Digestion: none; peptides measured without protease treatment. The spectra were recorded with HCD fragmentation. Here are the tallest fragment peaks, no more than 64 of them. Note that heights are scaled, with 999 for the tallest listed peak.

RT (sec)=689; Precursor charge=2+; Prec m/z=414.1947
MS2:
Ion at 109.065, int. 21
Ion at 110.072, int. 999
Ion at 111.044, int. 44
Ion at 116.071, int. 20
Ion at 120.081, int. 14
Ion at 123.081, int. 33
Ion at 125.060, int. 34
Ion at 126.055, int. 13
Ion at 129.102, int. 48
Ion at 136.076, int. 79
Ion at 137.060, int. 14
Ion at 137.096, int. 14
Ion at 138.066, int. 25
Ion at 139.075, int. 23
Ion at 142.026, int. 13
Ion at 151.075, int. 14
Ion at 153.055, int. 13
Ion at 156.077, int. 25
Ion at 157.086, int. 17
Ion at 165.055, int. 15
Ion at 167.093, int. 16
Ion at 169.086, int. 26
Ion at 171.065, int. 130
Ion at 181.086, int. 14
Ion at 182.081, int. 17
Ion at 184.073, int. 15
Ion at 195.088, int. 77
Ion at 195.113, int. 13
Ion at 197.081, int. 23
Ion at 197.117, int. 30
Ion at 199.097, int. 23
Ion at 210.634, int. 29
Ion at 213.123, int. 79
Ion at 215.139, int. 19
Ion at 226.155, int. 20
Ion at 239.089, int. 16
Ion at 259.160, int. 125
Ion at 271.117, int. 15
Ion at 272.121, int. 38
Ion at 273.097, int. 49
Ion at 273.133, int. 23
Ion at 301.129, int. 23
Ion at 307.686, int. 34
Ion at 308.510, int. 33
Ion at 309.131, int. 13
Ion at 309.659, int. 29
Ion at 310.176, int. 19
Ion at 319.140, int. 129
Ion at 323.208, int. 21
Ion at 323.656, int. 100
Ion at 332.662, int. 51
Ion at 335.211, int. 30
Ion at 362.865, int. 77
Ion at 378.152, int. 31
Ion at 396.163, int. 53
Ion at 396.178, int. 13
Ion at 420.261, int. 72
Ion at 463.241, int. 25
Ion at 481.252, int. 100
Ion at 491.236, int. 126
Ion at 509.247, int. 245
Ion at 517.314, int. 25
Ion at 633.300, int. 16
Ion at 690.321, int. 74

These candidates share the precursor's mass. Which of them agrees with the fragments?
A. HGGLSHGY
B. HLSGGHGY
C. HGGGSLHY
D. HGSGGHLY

C

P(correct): 99%
Ion assignments: 110.072 (Imm-H), 136.076 (Imm-Y), 167.093 (a2), 182.081 (y1), 195.088 (b2), 301.129 (y2-18), 309.131 (b4), 319.140 (y2), 323.656 (b7^2), 378.152 (b5-18), 396.163 (b5), 481.252 (a6), 491.236 (b6-18), 509.247 (b6), 633.300 (y6), 690.321 (y7)